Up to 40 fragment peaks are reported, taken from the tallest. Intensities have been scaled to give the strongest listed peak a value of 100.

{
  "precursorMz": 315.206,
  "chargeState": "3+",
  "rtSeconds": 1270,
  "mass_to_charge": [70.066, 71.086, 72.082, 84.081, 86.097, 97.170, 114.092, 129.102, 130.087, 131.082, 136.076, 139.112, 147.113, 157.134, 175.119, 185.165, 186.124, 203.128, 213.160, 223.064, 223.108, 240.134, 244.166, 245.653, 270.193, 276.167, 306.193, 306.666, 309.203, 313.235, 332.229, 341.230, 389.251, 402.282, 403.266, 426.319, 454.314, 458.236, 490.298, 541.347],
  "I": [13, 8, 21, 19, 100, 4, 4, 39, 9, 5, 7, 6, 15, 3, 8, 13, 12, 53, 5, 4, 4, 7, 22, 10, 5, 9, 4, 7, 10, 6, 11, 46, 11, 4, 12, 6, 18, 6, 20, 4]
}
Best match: RLALSAGKK
Confidence: 99%
Modified residues: none; Molecular formula: C41H78N14O11; Monoisotopic mass: 942.5974 Da; Matched intensity: 60%; Neutral mass: 942.596 Da; Order not shown by the fragments: R1-L2, G7-K8
Marked peaks:
147.113: y1
332.229: y3
403.266: y4
490.298: y5
245.653: y5++
270.193: b2
341.230: b3
454.314: b4
541.347: b5
129.102: y1-H2O
130.087: y1-NH3
313.235: a3
426.319: a4
309.203: parent-H2O+++
186.124: int(GK)
84.081: Imm-K-NH3
86.097: Imm-L/I

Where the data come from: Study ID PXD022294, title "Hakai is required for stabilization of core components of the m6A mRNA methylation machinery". The sample analysed here came from Drosophila melanogaster. Conditions of this sample: strain: S2R+; material: cells; genotype: control knockdown (lacZ dsRNA). Protease: trypsin. Mass spectrometer Q Exactive Plus, fragmentation HCD.